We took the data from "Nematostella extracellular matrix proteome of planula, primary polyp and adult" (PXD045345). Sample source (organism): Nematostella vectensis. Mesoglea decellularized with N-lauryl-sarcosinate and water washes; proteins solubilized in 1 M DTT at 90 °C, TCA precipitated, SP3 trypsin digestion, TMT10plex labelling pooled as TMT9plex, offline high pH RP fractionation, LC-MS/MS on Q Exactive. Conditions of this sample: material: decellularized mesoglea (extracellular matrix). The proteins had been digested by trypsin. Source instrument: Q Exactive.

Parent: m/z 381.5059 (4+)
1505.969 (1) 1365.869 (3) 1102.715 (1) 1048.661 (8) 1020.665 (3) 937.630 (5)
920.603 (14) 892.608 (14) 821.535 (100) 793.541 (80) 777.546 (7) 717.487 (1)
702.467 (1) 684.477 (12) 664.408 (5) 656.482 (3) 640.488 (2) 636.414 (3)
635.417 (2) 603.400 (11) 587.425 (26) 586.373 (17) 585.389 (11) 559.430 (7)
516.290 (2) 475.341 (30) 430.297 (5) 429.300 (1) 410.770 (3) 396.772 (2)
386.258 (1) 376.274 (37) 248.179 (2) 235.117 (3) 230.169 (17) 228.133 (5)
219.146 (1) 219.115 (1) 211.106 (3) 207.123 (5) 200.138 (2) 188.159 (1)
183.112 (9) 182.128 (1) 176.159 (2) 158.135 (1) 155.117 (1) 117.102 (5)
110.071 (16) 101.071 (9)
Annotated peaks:
  376.274 y1 +K[TMT6plex]
  475.341 y2 +V
  603.400 y3 +Q
  702.467 y4 +V
  587.425 b1 +[TMT6plex]-K[TMT6plex]
  684.477 b2 +P
  821.535 b3 +H
  920.603 b4 +V
  1048.661 b5 +Q
  585.389 y3-H2O
  586.373 y3-NH3
  559.430 a1
  656.482 a2
  793.541 a3
  892.608 a4
  1020.665 a5
  200.138 int. VQ-CO
  207.123 int. PH-CO
  228.133 int. VQ
  235.117 int. PH
  101.071 Imm-Q
  110.071 Imm-H
  230.169 intact tag
What it could be: {"[TMT6plex]-K[TMT6plex]PHVQVK[TMT6plex]": "99%"}
Theoretical neutral mass: 1521.9964 Da | Error: -1.2 ppm | Intensity explained: 86% | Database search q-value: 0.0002 | Protein match: Endoplasmic reticulum chaperone BIP (NEMVEDRAFT_v1g216823, A7SSL5) | Neutral mass: 1521.994 Da | Order not fixed by the main ion series: none